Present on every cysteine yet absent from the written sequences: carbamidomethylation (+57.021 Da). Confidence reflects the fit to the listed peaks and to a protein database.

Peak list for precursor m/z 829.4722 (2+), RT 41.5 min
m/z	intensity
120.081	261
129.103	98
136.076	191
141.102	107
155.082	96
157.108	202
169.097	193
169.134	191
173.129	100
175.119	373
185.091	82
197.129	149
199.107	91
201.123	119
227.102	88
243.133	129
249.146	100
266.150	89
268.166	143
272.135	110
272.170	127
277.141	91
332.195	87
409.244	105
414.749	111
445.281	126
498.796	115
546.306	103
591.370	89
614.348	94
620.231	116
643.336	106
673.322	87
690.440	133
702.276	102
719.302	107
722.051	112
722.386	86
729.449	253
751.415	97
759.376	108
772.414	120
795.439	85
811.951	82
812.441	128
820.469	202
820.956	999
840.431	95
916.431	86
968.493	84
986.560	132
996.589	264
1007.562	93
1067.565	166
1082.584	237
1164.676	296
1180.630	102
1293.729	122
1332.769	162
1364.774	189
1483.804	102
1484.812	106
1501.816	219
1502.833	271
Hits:
1) RHALIVQGFSFLNR (prob. 0.99)
Modified residues: none | Molecular formula: C76H120N24O18 | Mass error: +5.2 ppm | Share of listed intensity explained: 40% | Bond coverage: 8 of 13 | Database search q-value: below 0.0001 | Order not fixed by the main ion series: G8-N13
Annotated peaks:
- 175.119: y1
- 840.431: y7
- 968.493: y8
- 1067.565: y9
- 1180.630: y10
- 1293.729: y11
- 1364.774: y12
- 1501.816: y13
- 751.415: y13²⁺
- 591.370: b5
- 690.440: b6
- 1483.804: b13
- 157.108: y1-H2O
- 272.135: y2-NH3
- 1484.812: y13-NH3
- 277.141: b2-NH3
- 546.306: b10-H2O²⁺
- 820.469: precursor-H2O²⁺
- 820.956: precursor-NH3²⁺
- 120.081: imm(F)

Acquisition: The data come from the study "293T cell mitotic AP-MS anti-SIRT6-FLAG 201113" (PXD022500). organism=Homo sapiens. Sample conditions: strain: HEK293T; material: cells; treatment: paclitaxel (mitotic arrest); time: mitosis; medium: DMEM with 10% fetal bovine serum; extract: anti-FLAG immunoprecipitation, in-gel digest. The digest was prepared with trypsin. Acquisition: HCD on Q Exactive HF.